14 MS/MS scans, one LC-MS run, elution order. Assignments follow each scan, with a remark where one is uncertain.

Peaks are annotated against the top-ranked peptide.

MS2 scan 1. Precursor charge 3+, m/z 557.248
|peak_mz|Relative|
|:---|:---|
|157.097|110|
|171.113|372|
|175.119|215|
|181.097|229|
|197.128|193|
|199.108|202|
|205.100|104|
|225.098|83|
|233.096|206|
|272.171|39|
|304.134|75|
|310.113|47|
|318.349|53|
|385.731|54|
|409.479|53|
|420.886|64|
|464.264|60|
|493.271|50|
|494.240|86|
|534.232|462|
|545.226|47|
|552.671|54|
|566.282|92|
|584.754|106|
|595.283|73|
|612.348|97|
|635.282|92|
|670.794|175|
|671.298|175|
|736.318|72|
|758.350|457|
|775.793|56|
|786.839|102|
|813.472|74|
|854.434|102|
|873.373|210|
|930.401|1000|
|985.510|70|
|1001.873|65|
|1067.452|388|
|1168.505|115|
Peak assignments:
- a_2, 171.113
- y_1, 175.119
- b_2-H2O, 181.097
- b_2, 199.108
- int TM-CO, 205.100
- int TM, 233.096
- int TMA, 304.134
- int HGD, 310.113
- y_4, 494.240
- y_9++, 534.232
- y_10++, 584.754
- y_5, 595.283
- y_11++, 635.282
- y_12++, 670.794
- y_12++ isotope, 671.298
- y_13++, 736.318
- y_6, 758.350
- y_14++, 786.839
- y_7, 873.373
- y_8, 930.401
- y_9, 1067.452
- y_10, 1168.505
Proposed peptide: PTMATTHGDYTTMSR [0.99]
Theoretical neutral mass: 1668.7236 Da | Cleavages seen: 12 of 14 | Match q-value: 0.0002 | Cleavage: one end was not made by the enzyme | Stretches of unproven order: T12-S14

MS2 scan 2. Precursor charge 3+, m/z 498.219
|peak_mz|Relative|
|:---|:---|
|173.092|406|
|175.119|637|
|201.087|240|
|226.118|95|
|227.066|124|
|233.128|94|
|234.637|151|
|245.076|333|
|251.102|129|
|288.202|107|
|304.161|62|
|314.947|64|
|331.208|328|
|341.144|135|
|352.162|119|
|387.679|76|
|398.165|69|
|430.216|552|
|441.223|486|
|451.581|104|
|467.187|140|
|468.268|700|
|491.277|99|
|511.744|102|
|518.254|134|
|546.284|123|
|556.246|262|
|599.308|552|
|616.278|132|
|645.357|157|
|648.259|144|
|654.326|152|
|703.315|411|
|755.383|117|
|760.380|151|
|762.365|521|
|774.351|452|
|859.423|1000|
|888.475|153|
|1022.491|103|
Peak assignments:
- y_1, 175.119
- b_2, 226.118
- y_2, 304.161
- b_3, 341.144
- y_5++, 352.162
- y_6++, 387.679
- b_4, 398.165
- y_3, 441.223
- b_5-H2O, 467.187
- y_4, 556.246
- b_6, 648.259
- y_5, 703.315
- y_6, 774.351
Proposed peptide: KN[Ammonia-loss]DGSYAAFDHER [0.65]

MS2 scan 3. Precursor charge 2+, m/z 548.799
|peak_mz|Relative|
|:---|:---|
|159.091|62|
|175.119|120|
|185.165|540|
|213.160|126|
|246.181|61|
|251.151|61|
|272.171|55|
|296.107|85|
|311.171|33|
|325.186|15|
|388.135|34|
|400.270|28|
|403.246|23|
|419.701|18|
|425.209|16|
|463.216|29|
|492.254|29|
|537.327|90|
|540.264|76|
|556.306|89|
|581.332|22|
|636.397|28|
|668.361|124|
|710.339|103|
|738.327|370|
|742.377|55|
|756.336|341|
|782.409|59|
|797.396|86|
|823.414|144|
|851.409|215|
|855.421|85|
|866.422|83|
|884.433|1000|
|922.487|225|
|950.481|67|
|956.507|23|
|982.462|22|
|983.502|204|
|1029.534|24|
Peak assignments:
- a_2, 185.165
- b_2, 213.160
- y_2, 246.181
- y_9++, 492.254
- y_5, 581.332
- y_6, 668.361
- b_7, 738.327
- y_7, 797.396
- a_8, 823.414
- b_8, 851.409
- y_8-H2O, 866.422
- y_8, 884.433
- a_9, 922.487
- b_9, 950.481
- y_9, 983.502
Proposed peptide: LVSESAELVK plus a sodium ion in place of a proton (+21.982 Da), site not determined [0.90]

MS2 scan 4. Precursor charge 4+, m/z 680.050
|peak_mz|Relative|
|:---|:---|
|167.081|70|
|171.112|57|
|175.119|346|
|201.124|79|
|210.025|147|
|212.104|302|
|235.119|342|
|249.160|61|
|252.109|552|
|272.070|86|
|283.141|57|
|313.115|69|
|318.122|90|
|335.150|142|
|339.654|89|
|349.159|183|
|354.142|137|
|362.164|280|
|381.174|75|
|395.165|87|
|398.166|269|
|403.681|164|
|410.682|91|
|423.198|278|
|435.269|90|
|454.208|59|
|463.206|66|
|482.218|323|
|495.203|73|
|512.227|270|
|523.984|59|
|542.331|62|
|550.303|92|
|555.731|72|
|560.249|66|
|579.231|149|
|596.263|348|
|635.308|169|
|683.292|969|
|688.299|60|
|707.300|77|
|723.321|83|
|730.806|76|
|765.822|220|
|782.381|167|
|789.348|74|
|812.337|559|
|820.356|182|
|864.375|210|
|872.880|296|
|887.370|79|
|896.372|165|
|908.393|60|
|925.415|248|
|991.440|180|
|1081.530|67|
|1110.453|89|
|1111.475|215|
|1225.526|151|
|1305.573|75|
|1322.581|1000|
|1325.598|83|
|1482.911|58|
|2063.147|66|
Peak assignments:
- y_1, 175.119
- int NP, 212.104
- int PH, 235.119
- int HN, 252.109
- int PNA, 283.141
- y_2-NH3, 318.122
- y_2, 335.150
- int PHN, 349.159
- b_6++, 362.164
- int PNAD, 398.166
- int PSTH, 423.198
- y_7-H2O++, 454.208
- int HNPN, 463.206
- y_3, 482.218
- b_4-NH3, 495.203
- b_4, 512.227
- y_4-NH3, 579.231
- y_4, 596.263
- y_5, 683.292
- b_12-H2O++, 688.299
- b_6, 723.321
- y_6, 812.337
- y_15-NH3++, 864.375
- y_15++, 872.880
- b_16-NH3++, 887.370
- y_7-NH3, 908.393
- y_7, 925.415
- y_9, 1111.475
- y_10, 1225.526
- y_11, 1322.581
Proposed peptide: YPHNPNM[Oxidation]TPSTHPNADLESNFC[Carbamidomethyl]R at M+2 [0.95]
Theoretical neutral mass: 2714.1602 Da | Cleavages seen: 13 of 22 | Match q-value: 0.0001 | Stretches of unproven order: Y1-N4, P5-N6, M7-T8, P9-H12, A15-D16

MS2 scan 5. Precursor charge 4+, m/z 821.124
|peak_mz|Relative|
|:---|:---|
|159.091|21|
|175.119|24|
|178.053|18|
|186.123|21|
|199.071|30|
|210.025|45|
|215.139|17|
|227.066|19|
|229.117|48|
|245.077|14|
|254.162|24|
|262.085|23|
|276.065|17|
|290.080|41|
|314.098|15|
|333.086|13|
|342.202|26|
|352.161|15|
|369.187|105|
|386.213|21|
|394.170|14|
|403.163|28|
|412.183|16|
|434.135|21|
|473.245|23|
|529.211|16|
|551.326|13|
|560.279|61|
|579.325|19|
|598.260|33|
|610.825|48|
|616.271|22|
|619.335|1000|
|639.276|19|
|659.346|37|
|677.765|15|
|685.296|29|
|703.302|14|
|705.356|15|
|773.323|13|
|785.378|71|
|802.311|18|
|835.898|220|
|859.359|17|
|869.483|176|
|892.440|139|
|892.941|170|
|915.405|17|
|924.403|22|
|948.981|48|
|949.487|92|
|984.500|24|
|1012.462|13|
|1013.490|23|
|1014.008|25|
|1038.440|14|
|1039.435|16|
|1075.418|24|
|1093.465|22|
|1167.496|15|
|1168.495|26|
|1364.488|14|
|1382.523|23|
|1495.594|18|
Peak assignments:
- immonium W, 159.091
- y_1, 175.119
- int GK, 186.123
- int IT, 215.139
- b_2-H2O, 227.066
- b_2, 245.077
- int PR, 254.162
- int TC[Carbamidomethyl], 262.085
- int DC[Carbamidomethyl], 276.065
- int C[Carbamidomethyl]E, 290.080
- int C[Carbamidomethyl]GD, 333.086
- y_3-NH3, 369.187
- y_3, 386.213
- int C[Carbamidomethyl]EL, 403.163
- b_4-H2O, 412.183
- int TC[Carbamidomethyl]GD, 434.135
- y_4, 473.245
- y_5, 560.279
- int PRDPL, 579.325
- b_5-H2O, 598.260
- y_11-NH3++, 610.825
- b_5, 616.271
- y_11++, 619.335
- y_6, 659.346
- b_6-H2O, 685.296
- b_6, 703.302
- y_13++, 705.356
- y_14++, 785.378
- y_15++, 835.898
- b_8-H2O, 859.359
- y_8, 869.483
- y_16++, 892.440
- y_16++ isotope, 892.941
- y_17++, 948.981
- y_17++ isotope, 949.487
- y_9, 984.500
- b_12, 1382.523
- b_13, 1495.594
Proposed peptide: EDGKWSSSTDC[Carbamidomethyl]ELITC[Carbamidomethyl]GDPRDPLVSSPNR at M+3 [0.99]
Theoretical neutral mass: 3277.4616 Da | Cleavages seen: 16 of 28 | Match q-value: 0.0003 | Stretches of unproven order: E1-D2, G3-W5, S7-E12, G17-D18, P19-R20, P22-L23, P27-N28

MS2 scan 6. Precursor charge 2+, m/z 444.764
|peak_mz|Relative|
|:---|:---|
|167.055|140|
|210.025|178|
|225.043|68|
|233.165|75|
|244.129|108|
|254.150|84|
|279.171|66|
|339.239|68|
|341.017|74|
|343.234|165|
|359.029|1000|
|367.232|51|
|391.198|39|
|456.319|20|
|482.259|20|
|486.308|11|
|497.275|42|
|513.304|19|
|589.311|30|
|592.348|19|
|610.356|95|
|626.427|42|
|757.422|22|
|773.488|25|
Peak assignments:
- b_2, 244.129
- y_2, 279.171
- b_5, 497.275
- b_6-H2O, 592.348
- b_6, 610.356
- b_7, 757.422
Proposed peptide: KDPVGLFL [0.80]

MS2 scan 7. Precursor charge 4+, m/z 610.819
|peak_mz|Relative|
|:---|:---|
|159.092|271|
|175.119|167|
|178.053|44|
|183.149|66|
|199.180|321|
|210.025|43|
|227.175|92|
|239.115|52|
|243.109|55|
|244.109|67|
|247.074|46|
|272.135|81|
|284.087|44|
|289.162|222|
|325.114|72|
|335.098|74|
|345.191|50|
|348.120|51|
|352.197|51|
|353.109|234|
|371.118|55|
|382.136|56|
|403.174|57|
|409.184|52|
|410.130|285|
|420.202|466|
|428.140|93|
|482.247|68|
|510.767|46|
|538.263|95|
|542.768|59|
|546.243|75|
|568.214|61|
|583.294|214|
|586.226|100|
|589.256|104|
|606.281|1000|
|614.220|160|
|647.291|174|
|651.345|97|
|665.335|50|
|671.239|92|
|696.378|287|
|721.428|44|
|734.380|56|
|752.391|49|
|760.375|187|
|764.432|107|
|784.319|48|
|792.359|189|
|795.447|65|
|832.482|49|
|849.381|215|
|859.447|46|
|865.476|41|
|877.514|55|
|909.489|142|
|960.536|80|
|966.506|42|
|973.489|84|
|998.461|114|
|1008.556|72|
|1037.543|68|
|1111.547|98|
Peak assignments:
- y_1, 175.119
- a_2, 199.180
- b_2, 227.175
- y_3-CH4SO, 345.191
- int TMD, 348.120
- int LTH, 352.197
- y_3, 409.184
- y_4-CH4SO, 482.247
- y_9-NH3++, 542.768
- y_4, 546.243
- y_5-CH4SO, 583.294
- y_5, 647.291
- y_11++, 665.335
- y_6-CH4SO, 696.378
- y_6, 760.375
- b_7, 764.432
- y_7-CH4SO, 795.447
- y_7, 859.447
- b_8, 877.514
- y_8-CH4SO, 909.489
- y_8, 973.489
- y_9-CH4SO, 1037.543
Proposed peptide: IILTHADLTMDIQNVITHSM[Oxidation]R at M+2 [0.98]
Theoretical neutral mass: 2437.2458 Da | Cleavages seen: 11 of 20 | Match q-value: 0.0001 | Stretches of unproven order: L3-D7, T9-M10, D11-Q13, S19-M20

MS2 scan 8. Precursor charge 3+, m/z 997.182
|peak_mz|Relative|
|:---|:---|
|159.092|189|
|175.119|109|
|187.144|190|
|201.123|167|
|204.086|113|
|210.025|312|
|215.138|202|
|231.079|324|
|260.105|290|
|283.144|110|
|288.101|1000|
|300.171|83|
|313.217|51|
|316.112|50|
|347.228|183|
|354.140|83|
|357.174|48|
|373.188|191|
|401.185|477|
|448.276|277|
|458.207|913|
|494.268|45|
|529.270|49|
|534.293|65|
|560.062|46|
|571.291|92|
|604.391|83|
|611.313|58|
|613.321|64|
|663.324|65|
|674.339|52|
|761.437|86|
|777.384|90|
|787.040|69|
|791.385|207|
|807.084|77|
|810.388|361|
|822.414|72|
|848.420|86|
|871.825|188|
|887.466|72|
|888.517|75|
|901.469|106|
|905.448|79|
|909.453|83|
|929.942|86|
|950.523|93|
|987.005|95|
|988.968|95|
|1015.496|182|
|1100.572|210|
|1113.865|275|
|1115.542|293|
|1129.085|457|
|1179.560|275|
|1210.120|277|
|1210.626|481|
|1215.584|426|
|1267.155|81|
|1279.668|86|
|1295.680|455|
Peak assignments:
- b_2, 231.079
- a_3, 260.105
- b_3, 288.101
- int DEA, 316.112
- y_3, 347.228
- a_4, 373.188
- b_4, 401.185
- y_4, 448.276
- b_5, 458.207
- b_6, 571.291
- y_7, 761.437
- b_21++, 1179.560
- y_21++, 1210.120
- y_21++ isotope, 1210.626
Proposed peptide: [Formyl]-MAGLGLYGHYVRPHVGTYLDEAITSIK [0.40]

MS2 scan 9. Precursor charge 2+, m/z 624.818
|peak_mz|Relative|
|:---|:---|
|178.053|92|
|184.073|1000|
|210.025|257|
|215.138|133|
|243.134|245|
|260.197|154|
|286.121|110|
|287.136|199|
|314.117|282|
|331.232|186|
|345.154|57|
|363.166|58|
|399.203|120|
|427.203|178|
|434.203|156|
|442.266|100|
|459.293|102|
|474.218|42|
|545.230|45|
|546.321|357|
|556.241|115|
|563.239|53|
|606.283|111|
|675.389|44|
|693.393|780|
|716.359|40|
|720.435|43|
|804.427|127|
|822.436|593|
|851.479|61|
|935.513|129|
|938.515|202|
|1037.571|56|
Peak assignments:
- int LE-CO, 215.138
- int LE, 243.134
- y_2, 260.197
- a_3, 286.121
- int SQA, 287.136
- b_3, 314.117
- y_3, 331.232
- int FSQ-H2O, 345.154
- int FSQ, 363.166
- a_4, 399.203
- b_4, 427.203
- int FSQA, 434.203
- y_4-NH3, 442.266
- y_4, 459.293
- y_5, 546.321
- b_5, 556.241
- y_6-H2O, 675.389
- y_6, 693.393
- y_7-H2O, 804.427
- y_7, 822.436
- y_8, 935.513
Proposed peptide: C[Pyro-carbamidomethyl]GLLEFSQALK [0.70]

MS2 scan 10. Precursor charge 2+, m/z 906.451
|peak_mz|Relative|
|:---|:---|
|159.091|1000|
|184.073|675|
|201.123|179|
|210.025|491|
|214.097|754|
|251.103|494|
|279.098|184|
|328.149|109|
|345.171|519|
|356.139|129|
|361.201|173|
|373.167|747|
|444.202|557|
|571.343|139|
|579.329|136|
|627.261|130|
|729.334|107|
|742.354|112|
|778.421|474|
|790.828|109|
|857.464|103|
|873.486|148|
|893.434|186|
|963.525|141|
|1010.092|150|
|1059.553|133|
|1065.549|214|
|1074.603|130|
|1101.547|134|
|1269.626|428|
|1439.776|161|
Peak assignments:
- immonium W, 159.091
- a_2, 345.171
- b_2, 373.167
- b_3, 444.202
- y_4, 579.329
- y_6, 778.421
- y_7, 893.434
- y_9, 1065.549
- y_11, 1269.626
Proposed peptide: WWAVGFATN[Deamidated]AQWFVK [0.95]
Theoretical neutral mass: 1810.8831 Da | Cleavages seen: 7 of 14 | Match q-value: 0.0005 | Stretches of unproven order: G5-F6, A7-T8, A10-Q11, W12-K15

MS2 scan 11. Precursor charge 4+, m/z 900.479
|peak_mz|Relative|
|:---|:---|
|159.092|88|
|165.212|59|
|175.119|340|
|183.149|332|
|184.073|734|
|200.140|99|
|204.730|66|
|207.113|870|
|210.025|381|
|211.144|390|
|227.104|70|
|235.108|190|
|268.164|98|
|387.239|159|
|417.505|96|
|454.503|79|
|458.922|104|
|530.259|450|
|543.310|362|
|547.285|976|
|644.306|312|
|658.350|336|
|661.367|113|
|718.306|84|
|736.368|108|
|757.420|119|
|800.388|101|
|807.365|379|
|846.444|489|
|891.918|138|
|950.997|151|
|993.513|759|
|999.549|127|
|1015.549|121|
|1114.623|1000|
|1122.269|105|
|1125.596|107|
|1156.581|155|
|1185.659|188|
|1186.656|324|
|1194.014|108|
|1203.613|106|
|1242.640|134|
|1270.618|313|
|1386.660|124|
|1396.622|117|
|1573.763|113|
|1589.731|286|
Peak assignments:
- immonium W, 159.092
- a_2, 207.113
- y_2-H2O, 227.104
- b_2, 235.108
- y_6, 658.350
- b_13++, 736.368
- y_7, 757.420
- y_17++, 950.997
- y_10, 1114.623
- y_11, 1185.659
- y_11 isotope, 1186.656
- b_22++, 1242.640
Proposed peptide: SFSSFSALRPFLMILWSDQAKAPLFVGRVTEP at M+1 [0.60]

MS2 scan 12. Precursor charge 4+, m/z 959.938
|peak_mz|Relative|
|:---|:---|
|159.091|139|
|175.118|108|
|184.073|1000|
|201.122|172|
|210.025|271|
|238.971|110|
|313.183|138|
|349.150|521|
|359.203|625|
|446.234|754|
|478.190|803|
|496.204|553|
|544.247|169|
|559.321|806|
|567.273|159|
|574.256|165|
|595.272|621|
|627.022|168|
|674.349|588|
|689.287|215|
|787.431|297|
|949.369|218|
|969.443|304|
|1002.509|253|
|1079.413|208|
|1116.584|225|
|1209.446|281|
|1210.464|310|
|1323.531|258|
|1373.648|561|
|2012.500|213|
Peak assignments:
- immonium W, 159.091
- y_1, 175.118
- a_2, 201.122
- y_3, 359.203
- y_4, 446.234
- y_5, 559.321
- y_6, 674.349
- y_7, 787.431
- y_9, 1002.509
- y_10, 1116.584
- y_12, 1373.648
Proposed peptide: DLGWDNWVIYPESFTYVQC[Carbamidomethyl]SPC[Carbamidomethyl]NSQLDLSPSR at M+3 [0.80] / DLGWDN[Deamidated]WVIYPESFTYVQC[Carbamidomethyl]SPC[Carbamidomethyl]NSQLDLSPSR at M+2 [0.05]

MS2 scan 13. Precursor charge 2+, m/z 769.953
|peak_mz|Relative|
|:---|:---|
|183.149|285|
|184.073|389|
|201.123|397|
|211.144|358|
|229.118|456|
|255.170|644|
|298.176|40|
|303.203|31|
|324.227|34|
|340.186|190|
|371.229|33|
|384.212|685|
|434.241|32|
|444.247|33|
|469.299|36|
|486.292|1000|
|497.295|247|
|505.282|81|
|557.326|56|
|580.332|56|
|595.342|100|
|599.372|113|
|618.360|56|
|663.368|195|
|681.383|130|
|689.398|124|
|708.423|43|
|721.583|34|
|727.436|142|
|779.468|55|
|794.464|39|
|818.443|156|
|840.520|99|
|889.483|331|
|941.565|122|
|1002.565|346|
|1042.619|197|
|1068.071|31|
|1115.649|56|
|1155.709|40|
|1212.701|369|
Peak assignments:
- int IP-CO, 183.149
- int IP, 211.144
- b_2, 255.170
- int IPE, 340.186
- y_3-H2O, 371.229
- b_3, 384.212
- int TTLQ, 444.247
- a_4, 469.299
- y_4, 486.292
- b_4, 497.295
- b_5-H2O, 580.332
- y_5, 599.372
- b_6-H2O, 681.383
- y_6, 727.436
- b_7-H2O, 794.464
- y_7, 840.520
- y_8, 941.565
- y_9, 1042.619
- y_10, 1155.709
Proposed peptide: [Formyl]-LLEITTLQIPEIK [0.90]
Theoretical neutral mass: 1537.8967 Da | Cleavages seen: 8 of 12 | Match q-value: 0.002 | Stretches of unproven order: L1-L2, P10-K13

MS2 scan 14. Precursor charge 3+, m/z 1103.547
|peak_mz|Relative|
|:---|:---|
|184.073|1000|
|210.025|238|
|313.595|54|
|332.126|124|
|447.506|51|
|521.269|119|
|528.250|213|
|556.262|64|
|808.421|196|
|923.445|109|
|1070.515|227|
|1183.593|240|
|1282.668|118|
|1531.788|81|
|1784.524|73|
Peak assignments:
- b_3, 332.126
- y_4, 521.269
- b_5-H2O, 528.250
- y_7, 808.421
- y_8, 923.445
- y_9, 1070.515
- y_10, 1183.593
- y_11, 1282.668
Proposed peptide: EAMLTILNDLAEDDYFGIVLFDSSISTWK at M+2 [0.85]
Theoretical neutral mass: 3305.6054 Da | Cleavages seen: 7 of 28 | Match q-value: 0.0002 | Stretches of unproven order: E1-M3, L4-I18, S23-I25, S26-K29

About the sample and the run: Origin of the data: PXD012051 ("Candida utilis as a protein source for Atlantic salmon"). Sample origin: Salmo salar. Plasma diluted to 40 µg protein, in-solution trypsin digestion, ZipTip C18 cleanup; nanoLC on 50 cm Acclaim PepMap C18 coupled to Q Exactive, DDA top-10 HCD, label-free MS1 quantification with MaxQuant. The sample: material: blood plasma. Protein digestion was performed with trypsin. The instrument used was Q Exactive.